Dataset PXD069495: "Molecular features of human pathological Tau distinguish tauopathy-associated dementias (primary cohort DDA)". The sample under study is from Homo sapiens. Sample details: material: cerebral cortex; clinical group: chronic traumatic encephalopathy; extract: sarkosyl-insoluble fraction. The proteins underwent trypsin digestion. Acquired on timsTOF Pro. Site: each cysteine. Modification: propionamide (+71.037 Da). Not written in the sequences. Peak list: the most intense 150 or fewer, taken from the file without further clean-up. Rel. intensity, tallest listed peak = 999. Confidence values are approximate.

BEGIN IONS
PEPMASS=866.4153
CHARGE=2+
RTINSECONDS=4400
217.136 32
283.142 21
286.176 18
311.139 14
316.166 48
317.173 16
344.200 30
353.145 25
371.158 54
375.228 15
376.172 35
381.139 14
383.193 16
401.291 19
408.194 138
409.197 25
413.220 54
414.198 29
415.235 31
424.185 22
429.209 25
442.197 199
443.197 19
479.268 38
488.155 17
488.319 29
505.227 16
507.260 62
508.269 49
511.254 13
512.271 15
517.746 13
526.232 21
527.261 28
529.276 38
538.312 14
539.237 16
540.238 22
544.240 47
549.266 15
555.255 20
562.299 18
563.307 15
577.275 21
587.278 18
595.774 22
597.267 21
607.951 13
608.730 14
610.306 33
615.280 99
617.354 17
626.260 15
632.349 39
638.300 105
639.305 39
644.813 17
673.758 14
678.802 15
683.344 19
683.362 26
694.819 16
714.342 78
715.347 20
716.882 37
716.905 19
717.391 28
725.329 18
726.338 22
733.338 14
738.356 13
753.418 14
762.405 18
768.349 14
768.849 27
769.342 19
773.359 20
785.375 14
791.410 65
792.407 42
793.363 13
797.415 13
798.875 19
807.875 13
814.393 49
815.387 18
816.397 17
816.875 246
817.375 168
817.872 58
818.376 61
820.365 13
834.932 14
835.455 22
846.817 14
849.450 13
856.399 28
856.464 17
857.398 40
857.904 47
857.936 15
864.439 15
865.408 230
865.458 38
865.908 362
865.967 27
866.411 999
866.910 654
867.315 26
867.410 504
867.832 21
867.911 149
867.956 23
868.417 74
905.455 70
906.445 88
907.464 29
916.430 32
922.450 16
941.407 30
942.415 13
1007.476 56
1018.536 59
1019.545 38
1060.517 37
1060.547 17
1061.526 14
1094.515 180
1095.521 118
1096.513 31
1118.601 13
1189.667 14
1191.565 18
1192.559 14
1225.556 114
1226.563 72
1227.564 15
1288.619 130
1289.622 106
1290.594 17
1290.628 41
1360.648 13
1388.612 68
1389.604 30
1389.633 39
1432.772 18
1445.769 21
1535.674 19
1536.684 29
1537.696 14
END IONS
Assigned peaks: 344.200 b3, 401.291 y3, 408.194 int(PFY), 409.197 int(PFY) iso1, 479.268 a4, 488.319 y4, 507.260 b4, 539.237 y9-NH3++, 610.306 a5, 617.354 y5, 626.260 int(PFYMS), 638.300 b5, 639.305 b5 iso1, 694.819 y11++, 725.329 b6, 768.349 y12++, 791.410 y6, 792.407 y6 iso1, 807.875 y13-H2O++, 816.875 y13++, 817.375 y13++ iso1, 817.872 y13++ iso2, 818.376 y13++ iso3, 857.398 prec-H2O++, 857.904 prec-NH3++, 866.411 prec++, 866.910 prec++ iso1, 867.410 prec++ iso2, 867.911 prec++ iso3, 906.445 y7, 941.407 b8, 942.415 b8 iso1, 1007.476 y8, 1094.515 y9, 1095.521 y9 iso1, 1225.556 y10, 1226.563 y10 iso1, 1227.564 y10 iso2, 1388.612 y11, 1389.604 y11 iso1, 1535.674 y12, 1536.684 y12 iso1, 1537.696 y12 iso2
Sequence: VPFYMSTDCESILR
ID confidence: confident
Alternatives: -
Mods: only the fixed ones
Calculated mass: 1730.8008 Da
Error: +8.8 ppm
Cleavages seen: 11 of 13
Source protein: MAP/microtubule affinity-regulating kinase 4 (MARK4, Q96L34)
Order not shown by the fragments: I12-R14